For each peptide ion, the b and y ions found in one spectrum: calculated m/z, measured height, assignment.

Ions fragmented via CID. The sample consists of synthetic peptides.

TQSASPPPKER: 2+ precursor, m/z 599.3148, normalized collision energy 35
175.119 <0.09> <y1+>
230.114 <0.21> <b2+>
317.146 <0.04> <b3+>
362.211 <0.03> <y6++>
388.183 <0.07> <b4+>
405.727 <0.10> <y7++>
432.257 <0.06> <y3+>
441.246 <0.06> <y8++>
475.215 <0.07> <b5+>
484.762 <0.20> <y9++>
529.309 <0.01> <y4+>
548.791 <0.10> <y10++>
626.362 <0.34> <y5+>
669.320 <0.03> <b7+>
723.415 <1.00> <y6+>
810.447 <0.38> <y7+>
881.484 <0.04> <y8+>
968.516 <0.36> <y9+>
1023.511 <0.11> <b10+>
1096.575 <0.04> <y10+>

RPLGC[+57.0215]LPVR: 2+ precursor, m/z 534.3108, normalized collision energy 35
175.119 <0.33> <y1+>
254.161 <0.04> <b2+>
274.187 <0.02> <y2+>
292.652 <0.04> <b5++>
322.681 <0.01> <y5++>
349.194 <0.08> <b6++>
351.192 <0.01> <y6++>
367.245 <0.03> <b3+>
371.240 <0.10> <y3+>
397.721 <0.24> <b7++>
407.734 <0.02> <y7++>
424.267 <0.03> <b4+>
456.260 <0.27> <y8++>
484.324 <0.08> <y4+>
584.297 <0.12> <b5+>
644.355 <0.05> <y5+>
697.381 <0.54> <b6+>
701.376 <0.26> <y6+>
794.434 <0.02> <b7+>
814.460 <0.17> <y7+>
893.503 <0.57> <b8+>
911.513 <1.00> <y8+>

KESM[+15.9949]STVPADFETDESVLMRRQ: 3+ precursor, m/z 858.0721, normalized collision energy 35
258.145 <0.03> <b2+>
290.126 <0.01> <b5++>
303.178 <0.01> <y2+>
345.177 <0.01> <b3+>
352.205 <0.01> <y5++>
390.184 <0.01> <b7++>
445.255 <0.07> <y7++>
459.279 <0.01> <y3+>
474.229 <0.01> <b9++>
492.212 <0.02> <b4+>
509.777 <0.21> <y8++>
567.290 <0.01> <y9++>
579.244 <0.03> <b5+>
590.319 <0.03> <y4+>
605.276 <0.04> <b11++>
617.814 <0.07> <y10++>
680.292 <0.04> <b6+>
682.335 <0.07> <y11++>
703.403 <0.02> <y5+>
720.322 <0.05> <b13++>
755.870 <0.64> <y12++>
777.835 <0.10> <b14++>
779.360 <0.13> <b7+>
802.472 <0.06> <y6+>
813.383 <0.16> <y13++>
842.356 <0.22> <b15++>
848.902 <0.31> <y14++>
876.413 <0.05> <b8+>
889.504 <0.06> <y7+>
897.428 <1.00> <y15++>
935.407 <0.02> <b17++>
946.962 <0.23> <y16++>
947.450 <0.23> <b9+>
991.949 <0.08> <b18++>
997.486 <0.24> <y17++>
1018.546 <0.11> <y8+>
1041.002 <0.40> <y18++>
1057.469 <0.08> <b19++>
1062.477 <0.14> <b10+>
1114.520 <0.14> <y19++>
1133.573 <0.04> <y9+>
1135.519 <0.06> <b20++>
1158.036 <0.43> <y20++>
1209.546 <0.01> <b11+>
1213.570 <0.56> <b21++>
1222.557 <0.32> <y21++>
1234.621 <0.03> <y10+>
1338.588 <0.02> <b12+>
1363.663 <0.02> <y11+>
1439.636 <0.01> <b13+>
1510.732 <0.03> <y12+>
1554.663 <0.02> <b14+>
1683.705 <0.01> <b15+>
1793.849 <0.01> <y15+>
1982.890 <0.01> <b18+>

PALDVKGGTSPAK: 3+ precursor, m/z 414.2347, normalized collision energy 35
147.113 <0.02> <y1+>
158.105 <0.01> <y3++>
169.097 <0.10> <b2+>
218.150 <0.01> <y2+>
252.145 <0.01> <y5++>
282.181 <0.04> <b3+>
309.166 <0.01> <y7++>
312.689 <0.02> <b6++>
315.203 <0.03> <y3+>
341.200 <0.01> <b7++>
369.711 <0.01> <b8++>
373.214 <0.14> <y8++>
397.208 <1.00> <b4+>
402.235 <0.05> <y4+>
422.748 <0.01> <y9++>
463.751 <0.01> <b10++>
480.261 <0.06> <y10++>
496.277 <0.07> <b5+>
503.282 <0.02> <y5+>
512.277 <0.01> <b11++>
536.803 <0.25> <y11++>
547.796 <0.02> <b12++>
560.304 <0.03> <y6+>
572.322 <0.29> <y12++>
617.325 <0.60> <y7+>
624.372 <0.02> <b6+>
681.393 <0.01> <b7+>
738.414 <0.01> <b8+>
745.420 <0.01> <y8+>
839.462 <0.01> <b9+>
844.489 <0.01> <y9+>
926.494 <0.01> <b10+>
959.516 <0.01> <y10+>

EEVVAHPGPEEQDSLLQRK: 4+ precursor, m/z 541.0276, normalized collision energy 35
182.124 <0.01> <y4+++>
216.140 <0.01> <y3++>
248.829 <0.01> <y6+++>
259.092 <0.05> <b2+>
272.682 <0.01> <y4++>
287.171 <0.01> <y7+++>
303.214 <0.01> <y2+>
329.224 <0.01> <y5++>
329.858 <0.01> <y8+++>
333.166 <0.01> <b6++>
358.161 <0.01> <b3+>
372.740 <0.09> <y6++>
372.872 <0.09> <y9+++>
430.253 <0.02> <y7++>
431.272 <0.03> <y3+>
458.730 <0.01> <b9++>
494.283 <0.05> <y8++>
499.595 <0.27> <y13+++>
523.251 <0.02> <b10++>
544.357 <0.01> <y4+>
545.281 <0.06> <y14+++>
558.804 <0.03> <y9++>
587.772 <0.01> <b11++>
657.441 <0.01> <y5+>
665.325 <0.03> <b6+>
671.852 <0.06> <y11++>
672.332 <0.06> <b18+++>
700.362 <0.10> <y12++>
744.473 <0.01> <y6+>
748.889 <1.00> <y13++>
762.378 <0.01> <b7+>
809.373 <0.01> <b15++>
817.418 <0.01> <y14++>
819.400 <0.01> <b8+>
852.937 <0.01> <y15++>
859.500 <0.01> <y7+>
987.558 <0.01> <y8+>
1045.495 <0.01> <b10+>

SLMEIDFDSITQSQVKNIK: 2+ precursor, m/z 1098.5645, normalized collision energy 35
332.164 <0.02> <b3+>
374.240 <0.11> <y3+>
461.206 <0.05> <b4+>
502.335 <0.11> <y4+>
523.304 <0.04> <y9++>
574.291 <0.07> <b5+>
601.403 <0.07> <y5+>
623.362 <0.04> <y11++>
680.875 <0.02> <y12++>
689.317 <0.06> <b6+>
729.462 <0.05> <y6+>
754.409 <0.11> <y13++>
811.923 <0.15> <y14++>
816.494 <0.19> <y7+>
836.386 <0.04> <b7+>
868.465 <0.19> <y15++>
911.948 <0.07> <b16++>
944.552 <0.21> <y8+>
951.413 <0.16> <b8+>
968.970 <0.09> <b17++>
998.506 <0.25> <y17++>
1025.512 <0.14> <b18++>
1038.445 <0.07> <b9+>
1045.600 <1.00> <y9+>
1151.529 <0.39> <b10+>
1158.684 <0.07> <y10+>
1245.716 <0.40> <y11+>
1252.577 <0.06> <b11+>
1360.743 <0.21> <y12+>
1380.635 <0.03> <b12+>
1467.667 <0.01> <b13+>
1507.812 <0.23> <y13+>
1595.726 <0.01> <b14+>
1622.838 <0.25> <y14+>
1694.794 <0.07> <b15+>
1735.922 <0.04> <y15+>
1822.889 <0.02> <b16+>
1864.965 <0.03> <y16+>
1936.932 <0.03> <b17+>
1996.006 <0.01> <y17+>

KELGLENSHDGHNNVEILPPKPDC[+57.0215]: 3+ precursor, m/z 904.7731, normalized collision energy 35
258.145 <0.01> <b2+>
260.115 <0.01> <y4++>
271.171 <0.01> <b5++>
294.075 <0.02> <y2+>
357.168 <0.01> <y6++>
371.229 <0.02> <b3+>
391.128 <0.11> <y3+>
413.710 <0.01> <y7++>
428.250 <0.01> <b4+>
436.230 <0.01> <b8++>
470.252 <0.02> <y8++>
519.223 <0.02> <y4+>
534.773 <0.01> <y9++>
541.334 <0.03> <b5+>
562.273 <0.01> <b10++>
584.308 <0.01> <y10++>
590.783 <0.01> <b11++>
616.276 <0.03> <y5+>
641.329 <0.01> <y11++>
659.313 <0.04> <b12++>
670.377 <0.04> <b6+>
698.350 <0.01> <y12++>
713.329 <0.84> <y6+>
716.334 <0.06> <b13++>
773.356 <0.07> <b14++>
784.420 <0.02> <b7+>
795.391 <0.10> <y14++>
822.890 <0.23> <b15++>
826.413 <0.14> <y7+>
871.452 <0.04> <b8+>
887.411 <0.34> <b16++>
921.434 <0.02> <y16++>
939.497 <0.05> <y8+>
943.953 <0.26> <b17++>
964.950 <0.01> <y17++>
1000.495 <1.00> <b18++>
1008.511 <0.02> <b9+>
1021.971 <0.07> <y18++>
1049.022 <0.02> <b19++>
1068.539 <0.09> <y9+>
1097.548 <0.03> <b20++>
1123.538 <0.08> <b10+>
1161.595 <0.15> <b21++>
1167.608 <0.03> <y10+>
1171.545 <0.05> <y21++>
1180.559 <0.01> <b11+>
1228.087 <0.09> <y22++>
1281.651 <0.02> <y11+>
1292.608 <0.06> <y23++>
1317.618 <0.01> <b12+>
1395.694 <0.01> <y12+>
1431.661 <0.01> <b13+>
1532.753 <0.01> <y13+>
1545.704 <0.01> <b14+>
1589.774 <0.01> <y14+>
1644.772 <0.01> <b15+>
1773.815 <0.01> <b16+>
1886.899 <0.01> <b17+>
1999.983 <0.02> <b18+>

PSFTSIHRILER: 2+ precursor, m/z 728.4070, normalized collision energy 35
304.162 <0.06> <y2+>
332.160 <0.05> <b3+>
412.248 <0.06> <y6++>
417.246 <0.12> <y3+>
433.208 <0.10> <b4+>
463.746 <0.07> <b8++>
468.791 <0.07> <y7++>
512.307 <0.15> <y8++>
520.240 <0.19> <b5+>
520.288 <0.19> <b9++>
530.330 <0.28> <y4+>
562.830 <0.13> <y9++>
576.830 <0.14> <b10++>
633.324 <0.07> <b6+>
636.365 <0.23> <y10++>
641.351 <0.34> <b11++>
679.881 <0.26> <y11++>
686.431 <0.15> <y5+>
770.383 <0.17> <b7+>
823.490 <0.10> <y6+>
926.484 <0.23> <b8+>
936.574 <0.04> <y7+>
1023.606 <0.07> <y8+>
1039.568 <0.11> <b9+>
1124.653 <0.05> <y9+>
1152.652 <0.16> <b10+>
1271.722 <0.02> <y10+>
1281.695 <1.00> <b11+>
1358.754 <0.01> <y11+>

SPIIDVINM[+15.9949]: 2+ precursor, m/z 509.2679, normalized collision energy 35
166.053 <0.26> <y1+>
185.092 <0.10> <b2+>
280.096 <0.71> <y2+>
298.176 <0.05> <b3+>
393.180 <0.30> <y3+>
411.260 <0.28> <b4+>
492.249 <0.26> <y4+>
526.287 <0.20> <b5+>
607.276 <0.41> <y5+>
625.356 <0.50> <b6+>
720.360 <0.13> <y6+>
738.440 <1.00> <b7+>
833.444 <0.03> <y7+>
852.483 <0.41> <b8+>

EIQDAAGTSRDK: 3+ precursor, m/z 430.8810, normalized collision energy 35
131.574 <0.01> <y2++>
147.113 <0.01> <y1+>
209.624 <0.01> <y3++>
243.134 <0.02> <b2+>
253.140 <0.03> <y4++>
262.140 <0.01> <y2+>
303.664 <0.02> <y5++>
332.175 <0.41> <y6++>
367.693 <0.52> <y7++>
371.193 <0.01> <b3+>
403.212 <0.42> <y8++>
418.241 <0.01> <y3+>
486.219 <0.01> <b4+>
505.273 <0.01> <y4+>
524.755 <1.00> <y10++>
572.765 <0.01> <b11++>
581.297 <0.01> <y11++>
606.321 <0.01> <y5+>
628.294 <0.03> <b6+>
663.342 <0.01> <y6+>
685.315 <0.01> <b7+>
734.379 <0.01> <y7+>
786.363 <0.01> <b8+>
805.416 <0.01> <y8+>
920.443 <0.01> <y9+>